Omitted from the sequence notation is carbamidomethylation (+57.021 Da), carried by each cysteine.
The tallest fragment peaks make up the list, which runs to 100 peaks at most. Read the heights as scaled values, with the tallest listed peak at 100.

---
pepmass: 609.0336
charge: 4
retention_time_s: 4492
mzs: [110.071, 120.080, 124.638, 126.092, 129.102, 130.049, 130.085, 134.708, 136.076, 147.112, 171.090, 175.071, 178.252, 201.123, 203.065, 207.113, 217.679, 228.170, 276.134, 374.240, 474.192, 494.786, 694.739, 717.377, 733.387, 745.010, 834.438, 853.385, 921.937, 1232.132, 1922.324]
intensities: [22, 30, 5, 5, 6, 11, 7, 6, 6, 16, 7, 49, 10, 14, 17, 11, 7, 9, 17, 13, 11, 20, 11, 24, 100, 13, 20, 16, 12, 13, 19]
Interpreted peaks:
- imm. H, 110.071
- imm. F, 120.080
- y1-18, 129.102
- y1-17, 130.085
- imm. Y, 136.076
- y1, 147.112
- a2, 175.071
- b2, 203.065
- internal FQ, 276.134
- y3, 374.240
- y6, 733.387
- y7, 834.438
- y14^2, 853.385
- y15^2, 921.937
Peptide matches:
1. DSFQIHYDINDNHTPFDNIK [good, 90%]
Precursor mass error: +0.8 ppm
Explained intensity: 63%
Bond coverage: 7 of 19
Protein: Type VII secretion system protein EssB (essB, Q99WU0)
Protein positions: 68-87
Measured neutral mass: 2432.105 Da

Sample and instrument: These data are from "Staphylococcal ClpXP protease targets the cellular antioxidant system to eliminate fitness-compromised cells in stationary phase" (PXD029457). Material from Staphylococcus aureus was analysed. Enzyme: trypsin. Source instrument: Orbitrap Fusion Lumos.